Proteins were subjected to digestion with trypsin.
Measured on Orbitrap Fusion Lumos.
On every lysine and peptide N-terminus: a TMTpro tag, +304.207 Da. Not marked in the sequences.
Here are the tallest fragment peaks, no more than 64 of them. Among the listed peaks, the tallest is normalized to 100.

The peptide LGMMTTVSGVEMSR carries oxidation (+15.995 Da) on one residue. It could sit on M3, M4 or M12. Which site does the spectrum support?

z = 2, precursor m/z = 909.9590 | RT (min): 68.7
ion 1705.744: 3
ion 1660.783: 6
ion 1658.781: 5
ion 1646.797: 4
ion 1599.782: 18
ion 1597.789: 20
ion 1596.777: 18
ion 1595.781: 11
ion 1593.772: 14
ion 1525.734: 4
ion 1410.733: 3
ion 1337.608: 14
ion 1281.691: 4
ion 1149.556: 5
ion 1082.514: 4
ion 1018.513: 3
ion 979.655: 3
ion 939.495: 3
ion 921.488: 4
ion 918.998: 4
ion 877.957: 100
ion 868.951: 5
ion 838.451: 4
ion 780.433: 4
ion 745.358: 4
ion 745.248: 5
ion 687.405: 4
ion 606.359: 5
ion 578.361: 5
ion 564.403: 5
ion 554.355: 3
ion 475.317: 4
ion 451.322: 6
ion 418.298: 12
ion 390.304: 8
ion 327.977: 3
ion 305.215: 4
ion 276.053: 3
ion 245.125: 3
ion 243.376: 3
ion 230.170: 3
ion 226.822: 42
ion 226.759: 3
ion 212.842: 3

b5 at 838.451, y10 at 1082.514 and b10 at 1281.691 can be matched with the modification on M12, but not with it on M4. b3 at 606.359, b5 at 838.451 and y10 at 1082.514 can be explained by M12 but not by M3. The peptide is LGMMTTVSGVEM[+15.9949]SR, with the modification on M12.

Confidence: 0.99
Peak assignments:
245.13: y2-NH3
305.22: cleaved tag
390.30: a1
418.30: b1
475.32: b2
578.36: a3
606.36: b3
838.45: b5
877.96: precursor-CH4SO++
921.49: b6-H2O
939.50: b6
1018.51: y10-CH4SO
1082.51: y10
1149.56: y11-CH4SO
1281.69: b10
1410.73: b11